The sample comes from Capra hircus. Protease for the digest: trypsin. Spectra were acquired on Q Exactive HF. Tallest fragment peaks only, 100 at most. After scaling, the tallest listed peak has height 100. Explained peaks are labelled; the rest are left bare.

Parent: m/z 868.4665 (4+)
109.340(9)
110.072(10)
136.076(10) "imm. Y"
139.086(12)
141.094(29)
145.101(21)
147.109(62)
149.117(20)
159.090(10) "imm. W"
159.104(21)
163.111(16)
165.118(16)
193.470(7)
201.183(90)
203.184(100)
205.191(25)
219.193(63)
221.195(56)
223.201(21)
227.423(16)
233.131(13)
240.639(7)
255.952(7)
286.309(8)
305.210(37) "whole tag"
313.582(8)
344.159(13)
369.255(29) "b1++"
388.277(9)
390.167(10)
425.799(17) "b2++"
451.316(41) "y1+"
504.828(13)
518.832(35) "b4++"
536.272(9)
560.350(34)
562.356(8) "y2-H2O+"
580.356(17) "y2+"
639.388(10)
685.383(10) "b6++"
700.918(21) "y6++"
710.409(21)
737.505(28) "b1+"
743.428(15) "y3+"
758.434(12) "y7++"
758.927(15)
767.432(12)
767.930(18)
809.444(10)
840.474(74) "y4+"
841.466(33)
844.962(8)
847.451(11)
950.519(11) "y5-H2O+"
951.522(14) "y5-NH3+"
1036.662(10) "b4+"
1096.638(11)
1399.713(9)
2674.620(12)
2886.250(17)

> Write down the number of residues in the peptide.
Residue count: 19.

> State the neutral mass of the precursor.
The expression (m/z − 1.00728) × 4 evaluates to 3469.837 Da.

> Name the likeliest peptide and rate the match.
(itraq8)-K(itraq8)LGEM(ox)WNNTAADDK(itraq8)QPYEK(itraq8)
ID confidence: 0.99

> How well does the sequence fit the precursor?
The calculated m/z comes out at 868.4719, for an error of -6.3 ppm.

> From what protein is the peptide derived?
High mobility group protein B1 (HMGB1, A0A452F540), residues 128 to 146 (shared; other genes: 3).